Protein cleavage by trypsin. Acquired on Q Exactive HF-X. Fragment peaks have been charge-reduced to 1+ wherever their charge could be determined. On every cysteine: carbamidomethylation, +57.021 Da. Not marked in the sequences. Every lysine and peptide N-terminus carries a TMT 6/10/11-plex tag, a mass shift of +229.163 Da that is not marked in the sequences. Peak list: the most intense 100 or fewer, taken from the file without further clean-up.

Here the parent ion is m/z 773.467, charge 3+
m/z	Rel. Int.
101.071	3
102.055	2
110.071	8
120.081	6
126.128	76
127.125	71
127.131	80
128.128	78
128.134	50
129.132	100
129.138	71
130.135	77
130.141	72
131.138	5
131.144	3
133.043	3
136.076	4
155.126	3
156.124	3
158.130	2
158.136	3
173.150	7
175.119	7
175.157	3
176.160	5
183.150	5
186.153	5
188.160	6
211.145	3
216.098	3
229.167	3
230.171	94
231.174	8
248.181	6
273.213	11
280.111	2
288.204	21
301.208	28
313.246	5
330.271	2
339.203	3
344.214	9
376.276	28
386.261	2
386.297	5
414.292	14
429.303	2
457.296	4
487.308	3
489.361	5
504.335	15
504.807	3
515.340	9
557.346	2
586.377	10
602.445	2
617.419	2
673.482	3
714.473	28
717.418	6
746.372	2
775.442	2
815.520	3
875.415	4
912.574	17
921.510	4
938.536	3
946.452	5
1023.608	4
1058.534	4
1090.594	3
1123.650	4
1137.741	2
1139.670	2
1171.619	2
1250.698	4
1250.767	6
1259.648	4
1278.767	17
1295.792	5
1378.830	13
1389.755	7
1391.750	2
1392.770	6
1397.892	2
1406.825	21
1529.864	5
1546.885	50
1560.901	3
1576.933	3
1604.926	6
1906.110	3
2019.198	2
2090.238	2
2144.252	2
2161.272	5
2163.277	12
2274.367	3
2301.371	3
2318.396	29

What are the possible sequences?
AITAMGFKQPTPIQK - high, 99%

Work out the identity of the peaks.
Imm-Q at 101.071 | Imm-F at 120.081 | reporter at 126.128 | reporter at 127.125 | reporter at 127.131 | reporter at 128.128 | reporter at 128.134 | reporter at 129.132 | reporter at 129.138 | reporter at 130.135 | reporter at 130.141 | reporter at 131.138 | reporter at 131.144 | tag ion at 230.171 | tag ion+i at 231.174 | a1 at 273.213 | b1 at 301.208 | PIQ internal at 339.203 | y1 at 376.276 | a2 at 386.297 | b2 at 414.292 | y2-NH3 at 487.308 | y2 at 504.335 | b3 at 515.340 | b4 at 586.377 | y3 at 617.419 | y4 at 714.473 | b5 at 717.418 | y5 at 815.520 | y6 at 912.574 | b7 at 921.510 | y7-NH3 at 1023.608 | a8 at 1250.767 | b8 at 1278.767 | a9 at 1378.830 | y8 at 1397.892 | b9 at 1406.825 | a11 at 1576.933 | b11 at 1604.926 | precursor at 2318.396

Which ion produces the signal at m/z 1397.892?
The ion y8 gives the peak at m/z 1397.892; it corresponds to the last 8 residues (KQPTPIQK), charge 1+.